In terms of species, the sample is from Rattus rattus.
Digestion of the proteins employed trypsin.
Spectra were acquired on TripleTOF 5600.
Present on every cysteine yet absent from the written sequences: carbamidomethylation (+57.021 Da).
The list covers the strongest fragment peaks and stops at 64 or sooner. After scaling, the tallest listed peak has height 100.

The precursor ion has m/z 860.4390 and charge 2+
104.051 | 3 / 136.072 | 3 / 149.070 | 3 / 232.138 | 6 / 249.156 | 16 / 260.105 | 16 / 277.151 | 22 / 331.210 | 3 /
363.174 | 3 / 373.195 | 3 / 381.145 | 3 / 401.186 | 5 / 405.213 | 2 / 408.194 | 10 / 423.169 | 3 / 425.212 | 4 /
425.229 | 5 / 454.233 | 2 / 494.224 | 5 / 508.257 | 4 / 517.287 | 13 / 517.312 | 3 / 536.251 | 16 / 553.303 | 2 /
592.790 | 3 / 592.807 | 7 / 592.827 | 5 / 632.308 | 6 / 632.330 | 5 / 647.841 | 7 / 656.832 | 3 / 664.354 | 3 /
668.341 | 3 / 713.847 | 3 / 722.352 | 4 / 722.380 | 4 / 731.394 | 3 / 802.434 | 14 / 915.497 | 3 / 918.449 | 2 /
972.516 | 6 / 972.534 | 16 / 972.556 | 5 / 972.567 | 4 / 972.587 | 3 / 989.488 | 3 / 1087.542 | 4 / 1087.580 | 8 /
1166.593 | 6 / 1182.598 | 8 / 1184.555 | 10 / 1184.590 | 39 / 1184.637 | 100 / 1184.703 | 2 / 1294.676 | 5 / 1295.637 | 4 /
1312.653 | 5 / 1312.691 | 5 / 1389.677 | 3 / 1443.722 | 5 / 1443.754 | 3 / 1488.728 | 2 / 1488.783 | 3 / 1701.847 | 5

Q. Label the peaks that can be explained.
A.
104.051,Imm-M
232.138,y2
249.156,a2
260.105,int MQ
277.151,b2
331.210,y3
408.194,b3
508.257,a4
517.287,y4
536.251,b4
592.807,y11^2
632.308,y5
647.841,y12-H2O^2
656.832,y12^2
713.847,y13-NH3^2
722.352,y13^2
731.394,y6
802.434,y7
915.497,y8
918.449,b8
972.534,y9
989.488,b9
1087.542,y10
1166.593,y11-H2O
1184.590,y11
1294.676,y12-H2O
1295.637,y12-NH3
1312.653,y12
1389.677,b12
1443.722,y13
1488.728,b13

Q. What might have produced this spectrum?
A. YLMQPDGLAVDWVGR
Probability: 0.99
Close rivals: none

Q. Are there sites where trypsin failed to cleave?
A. None.